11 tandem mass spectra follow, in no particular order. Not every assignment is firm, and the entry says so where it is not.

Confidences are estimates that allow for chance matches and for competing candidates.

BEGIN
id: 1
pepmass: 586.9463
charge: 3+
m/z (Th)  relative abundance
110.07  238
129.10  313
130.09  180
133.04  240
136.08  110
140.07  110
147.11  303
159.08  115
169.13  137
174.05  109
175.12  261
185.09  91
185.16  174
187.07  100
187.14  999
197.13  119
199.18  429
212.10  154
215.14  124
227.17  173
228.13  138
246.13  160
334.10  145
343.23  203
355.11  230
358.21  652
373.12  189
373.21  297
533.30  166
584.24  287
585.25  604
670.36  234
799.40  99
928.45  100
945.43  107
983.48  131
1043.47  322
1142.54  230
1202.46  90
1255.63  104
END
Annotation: y1+ 175.12 | y5+ 533.30 | y6+ 670.36 | y7+ 799.40 | y8+ 928.45 | y9+ 1043.47 | y10+ 1142.54 | y11+ 1255.63 | b3-H2O+ 373.12 | Imm-H 110.07 | Imm-C(cam) 133.04
Best hit: ETC(+57.02)LLVDEEHTSAVR
Posterior probability: 0.90
Elemental formula: C72H119N21O28S
Error: -4.7 ppm
Bonds covered: 8 of 14
Residues the ladder does not order: E1-L4, T11-V14

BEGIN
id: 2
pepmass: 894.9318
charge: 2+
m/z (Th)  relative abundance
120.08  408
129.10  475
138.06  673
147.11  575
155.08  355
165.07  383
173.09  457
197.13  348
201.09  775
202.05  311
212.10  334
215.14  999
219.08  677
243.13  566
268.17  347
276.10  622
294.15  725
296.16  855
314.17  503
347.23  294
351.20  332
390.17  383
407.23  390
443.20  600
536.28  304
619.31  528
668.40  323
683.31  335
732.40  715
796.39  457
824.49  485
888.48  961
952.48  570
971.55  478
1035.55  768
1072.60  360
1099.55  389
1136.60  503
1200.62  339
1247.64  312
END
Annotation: y1+ 147.11 | y5+ 683.31 | y6+ 796.39 | y8+ 952.48 | y9+ 1099.55 | b2+ 243.13 | b3+ 314.17 | y1-H2O+ 129.10 | b3-H2O+ 296.16 | b4-H2O+ 443.20 | a2+ 215.14 | Imm-F 120.08
Best hit: ELAM(+15.99)QTFGVLM(+31.99)ELMK
Posterior probability: 0.50
Could also be: ELAM(+15.99)QTFGVLMELM(+31.99)K (confidence 0.35)
The fragments leave the site open.

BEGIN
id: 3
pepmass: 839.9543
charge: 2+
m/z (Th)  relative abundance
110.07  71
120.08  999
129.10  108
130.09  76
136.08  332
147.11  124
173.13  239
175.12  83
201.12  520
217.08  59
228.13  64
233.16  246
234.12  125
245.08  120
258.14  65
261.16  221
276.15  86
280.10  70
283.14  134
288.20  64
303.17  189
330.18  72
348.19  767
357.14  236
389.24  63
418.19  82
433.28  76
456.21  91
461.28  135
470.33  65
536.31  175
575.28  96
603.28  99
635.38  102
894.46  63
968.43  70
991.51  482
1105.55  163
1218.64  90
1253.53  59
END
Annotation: y1+ 147.11 | y2+ 276.15 | y3+ 389.24 | y4+ 536.31 | y5+ 635.38 | y8+ 894.46 | y9+ 991.51 | y10+ 1105.55 | y11+ 1218.64 | b2+ 201.12 | b3+ 348.19 | b4+ 461.28 | y1-H2O+ 129.10 | y1-NH3+ 130.09 | y2-H2O+ 258.14 | b3-H2O+ 330.18 | a2+ 173.13 | a4+ 433.28 | int IN 228.13 | int LF-CO 233.16 | int LF 261.16 | int PSGD 357.14 | int PSGDV 456.21 | int PSGDVF 603.28 | Imm-F 120.08
Best hit: SLFIINPSGDVFLEK
Posterior probability: 0.99
Elemental formula: C79H123N17O23
Error: -2.2 ppm
Bonds covered: 11 of 14
Residues the ladder does not order: S1-L2, S8-D10

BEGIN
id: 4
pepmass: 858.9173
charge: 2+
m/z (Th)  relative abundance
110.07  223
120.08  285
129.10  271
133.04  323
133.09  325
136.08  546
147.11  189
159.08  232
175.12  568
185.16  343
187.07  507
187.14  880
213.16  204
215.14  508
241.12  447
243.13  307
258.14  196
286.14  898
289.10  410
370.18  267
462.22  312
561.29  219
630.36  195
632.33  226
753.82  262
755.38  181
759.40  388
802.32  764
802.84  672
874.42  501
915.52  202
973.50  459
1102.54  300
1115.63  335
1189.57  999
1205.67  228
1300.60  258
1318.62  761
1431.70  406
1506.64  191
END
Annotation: y1+ 175.12 | y5+ 630.36 | y6+ 759.40 | y7+ 874.42 | y8+ 973.50 | y9+ 1102.54 | y10+ 1189.57 | y11+ 1318.62 | y12+ 1431.70 | b2+ 187.07 | b3+ 286.14 | y11-H2O+ 1300.60 | a2+ 159.08 | a3+ 258.14 | int VL-CO 185.16 | int VL 213.16 | int LE-CO 215.14 | int LE 243.13
Best hit: N(+0.98)AVLESEVDEVENLR
Posterior probability: 0.95
Elemental formula: C71H117N19O30
Error: -0.8 ppm
Bonds covered: 10 of 14
Residues the ladder does not order: N1-A2, V11-L14

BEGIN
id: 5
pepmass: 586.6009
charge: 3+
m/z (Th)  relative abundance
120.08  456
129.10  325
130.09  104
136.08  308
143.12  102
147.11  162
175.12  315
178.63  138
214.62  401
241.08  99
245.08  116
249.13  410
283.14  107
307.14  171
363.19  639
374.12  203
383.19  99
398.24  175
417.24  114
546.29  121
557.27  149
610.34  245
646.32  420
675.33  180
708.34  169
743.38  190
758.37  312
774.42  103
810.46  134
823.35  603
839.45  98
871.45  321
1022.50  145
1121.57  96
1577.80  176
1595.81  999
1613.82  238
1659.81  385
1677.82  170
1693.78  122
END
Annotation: y1+ 175.12 | y3+ 417.24 | y4+ 546.29 | y5+ 675.33 | b3++ 214.62 | b6+ 823.35 | y6-CH4SO+ 758.37 | y7-CH4SO+ 871.45 | b4-H3PO4++ 249.13 | b5-H3PO4+ 610.34 | b6-H3PO4++ 363.19
Best hit: RRDS(+79.97)LDIM(+15.99)EELER
Posterior probability: 0.98
Elemental formula: C67H117N22O29PS
Error: -0.4 ppm
Bonds covered: 6 of 12
Residues the ladder does not order: R1-D3, S4-D6, I7-M8, L11-E12

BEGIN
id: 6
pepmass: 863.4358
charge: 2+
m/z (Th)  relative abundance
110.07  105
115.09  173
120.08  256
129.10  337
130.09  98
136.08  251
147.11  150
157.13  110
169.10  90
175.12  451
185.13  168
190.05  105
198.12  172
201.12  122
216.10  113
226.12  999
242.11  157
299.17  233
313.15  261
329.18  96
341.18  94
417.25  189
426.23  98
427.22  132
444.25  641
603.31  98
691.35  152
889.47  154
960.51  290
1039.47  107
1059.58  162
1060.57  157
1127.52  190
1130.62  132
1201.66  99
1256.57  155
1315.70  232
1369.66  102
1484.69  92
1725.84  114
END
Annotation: y1+ 175.12 | y7+ 691.35 | y10+ 1127.52 | y11+ 1256.57 | y12+ 1369.66 | y13+ 1484.69 | y9-NH3+ 1039.47 | Imm-F 120.08
Best hit: KLDLEAW(+31.99)FPGSGAFR
Posterior probability: 0.40
Could also be: something else (confidence 0.60)

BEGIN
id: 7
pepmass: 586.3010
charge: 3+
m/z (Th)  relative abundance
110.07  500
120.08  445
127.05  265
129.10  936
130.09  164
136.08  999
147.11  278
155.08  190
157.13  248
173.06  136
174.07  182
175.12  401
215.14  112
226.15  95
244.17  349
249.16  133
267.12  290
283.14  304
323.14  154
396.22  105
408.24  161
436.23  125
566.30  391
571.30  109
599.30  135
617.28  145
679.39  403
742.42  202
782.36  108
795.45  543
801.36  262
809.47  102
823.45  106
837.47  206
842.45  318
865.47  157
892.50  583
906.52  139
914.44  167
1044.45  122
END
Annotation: y1+ 147.11 | y2+ 244.17 | y5+ 566.30 | y6+ 679.39 | y7+ 842.45 | b2+ 173.06 | b8+ 801.36 | b9+ 914.44 | y1-H2O+ 129.10 | y1-NH3+ 130.09 | y2-H2O+ 226.15 | int PGQ 283.14 | int ANH 323.14 | int PGQI 396.22 | int LANH 436.23 | Imm-H 110.07 | Imm-Y 136.08
Best hit: GDSMKPGQIYLANHPK via the M+1 peak
Posterior probability: 0.90
Elemental formula: C77H122N22O23S
Bonds covered: 7 of 15
Residues the ladder does not order: G1-D2, S3-Q8, A12-H14

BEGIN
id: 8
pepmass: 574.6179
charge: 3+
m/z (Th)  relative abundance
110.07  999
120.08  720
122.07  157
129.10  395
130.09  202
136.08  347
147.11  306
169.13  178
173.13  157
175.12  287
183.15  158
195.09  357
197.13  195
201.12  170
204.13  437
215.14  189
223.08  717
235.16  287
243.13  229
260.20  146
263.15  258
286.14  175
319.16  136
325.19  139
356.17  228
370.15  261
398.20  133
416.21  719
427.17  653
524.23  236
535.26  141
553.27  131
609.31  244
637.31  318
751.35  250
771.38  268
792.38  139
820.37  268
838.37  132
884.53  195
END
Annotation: y1+ 147.11 | y2+ 204.13 | y3+ 319.16 | y4+ 416.21 | y5+ 553.27 | y7+ 771.38 | b2+ 223.08 | b3+ 370.15 | b4+ 427.17 | b5+ 524.23 | b6+ 637.31 | b7+ 751.35 | y1-H2O+ 129.10 | y1-NH3+ 130.09 | y4-H2O+ 398.20 | y5-H2O+ 535.26 | b8-H2O+ 820.37 | a2+ 195.09 | a6+ 609.31 | int SL-CO 173.13 | int SL 201.12 | int PIN 325.19 | int AFH 356.17 | Imm-H 110.07 | Imm-F 120.08
Best hit: (+27.99)-GHFGPINSLAFHPDGK
Posterior probability: 0.90
Elemental formula: C79H112N22O22
Error: -0.2 ppm
Bonds covered: 12 of 15
Residues the ladder does not order: G1-H2, S8-L9, A10-F11

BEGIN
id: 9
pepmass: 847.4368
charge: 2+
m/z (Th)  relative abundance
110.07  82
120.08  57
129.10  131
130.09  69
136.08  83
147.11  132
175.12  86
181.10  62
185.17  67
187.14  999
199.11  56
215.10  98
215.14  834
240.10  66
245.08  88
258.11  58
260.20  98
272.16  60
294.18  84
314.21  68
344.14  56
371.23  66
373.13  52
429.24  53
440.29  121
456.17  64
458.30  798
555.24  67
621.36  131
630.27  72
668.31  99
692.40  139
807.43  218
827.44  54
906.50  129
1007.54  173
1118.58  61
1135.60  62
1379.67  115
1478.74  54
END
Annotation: y1+ 147.11 | y2+ 260.20 | y4+ 458.30 | y5+ 621.36 | y6+ 692.40 | y7+ 807.43 | y8+ 906.50 | y9+ 1007.54 | y10+ 1135.60 | y12+ 1379.67 | y13+ 1478.74 | b2+ 215.14 | b3+ 314.21 | b4+ 429.24 | y1-H2O+ 129.10 | y1-NH3+ 130.09 | y4-H2O+ 440.29 | y10-NH3+ 1118.58 | a2+ 187.14 | int PT-H2O 181.10 | int PT 199.11 | int VD 215.10 | int EQ-H2O 240.10 | int DE 245.08 | int EQ 258.11 | int VDE 344.14 | int DEQ 373.13 | Imm-Y 136.08
Best hit: TLVDEQTVDAYPTIK via the M+1 peak
Posterior probability: 0.99
Elemental formula: C75H121N17O27
Bonds covered: 12 of 14
Residues the ladder does not order: T1-L2, P12-T13

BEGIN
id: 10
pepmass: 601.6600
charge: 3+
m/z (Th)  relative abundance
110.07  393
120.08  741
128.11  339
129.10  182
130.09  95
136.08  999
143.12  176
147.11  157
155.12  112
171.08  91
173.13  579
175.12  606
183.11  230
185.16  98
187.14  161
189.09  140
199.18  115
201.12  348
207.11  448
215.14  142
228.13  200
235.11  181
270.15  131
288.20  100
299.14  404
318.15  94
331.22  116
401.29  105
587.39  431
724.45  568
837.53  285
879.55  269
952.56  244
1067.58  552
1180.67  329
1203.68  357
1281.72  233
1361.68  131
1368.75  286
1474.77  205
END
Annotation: y1+ 175.12 | y2+ 288.20 | y3+ 401.29 | y5+ 587.39 | y6+ 724.45 | y7+ 837.53 | y8+ 952.56 | y9+ 1067.58 | y10+ 1180.67 | y11+ 1281.72 | y12+ 1368.75 | b2+ 201.12 | b2-H2O+ 183.11 | b3-H2O+ 270.15 | a2+ 173.13 | int TS-H2O 171.08 | int TL-CO 187.14 | int TS 189.09 | int SF-CO 207.11 | int TL 215.14 | int SF 235.11 | Imm-H 110.07 | Imm-F 120.08
Best hit: VTSFSTLDDLHSVIIR
Posterior probability: 0.99
Elemental formula: C80H131N21O26
Error: +0.4 ppm
Bonds covered: 12 of 15
Residues the ladder does not order: V1-T2, S3-F4, S12-V13

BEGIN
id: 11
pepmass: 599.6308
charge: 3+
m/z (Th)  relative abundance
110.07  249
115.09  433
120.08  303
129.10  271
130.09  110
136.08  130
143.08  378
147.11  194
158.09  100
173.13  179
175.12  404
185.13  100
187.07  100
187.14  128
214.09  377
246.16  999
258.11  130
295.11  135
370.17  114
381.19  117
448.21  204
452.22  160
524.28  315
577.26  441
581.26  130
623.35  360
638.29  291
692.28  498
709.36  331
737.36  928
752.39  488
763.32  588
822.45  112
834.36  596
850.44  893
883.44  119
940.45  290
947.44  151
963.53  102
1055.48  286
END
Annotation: y1+ 175.12 | y2+ 246.16 | y4+ 448.21 | y5+ 577.26 | y6+ 692.28 | y7+ 763.32 | y8+ 834.36 | y9+ 947.44 | b4+ 381.19 | b5+ 452.22 | b6+ 581.26 | b7+ 638.29 | b8+ 737.36 | b9+ 850.44 | b10+ 963.53 | y1-NH3+ 158.09 | a8+ 709.36 | a9+ 822.45 | int AA-CO 115.09 | int AA 143.08 | int LA 185.13 | int EG 187.07 | int AEG 258.11 | Imm-H 110.07
Best hit: TAAHAEGVLLAADESDAR
Posterior probability: 0.99
Elemental formula: C74H121N23O29
Error: +0.3 ppm
Bonds covered: 13 of 17
Residues the ladder does not order: T1-H4, S15-D16

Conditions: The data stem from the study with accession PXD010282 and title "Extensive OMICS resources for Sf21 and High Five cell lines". The study's record names Spodoptera frugiperda and Trichoplusia ni. The proteins had been digested by trypsin. Where isotope peaks gave a fragment's charge, it was converted to its singly charged m/z.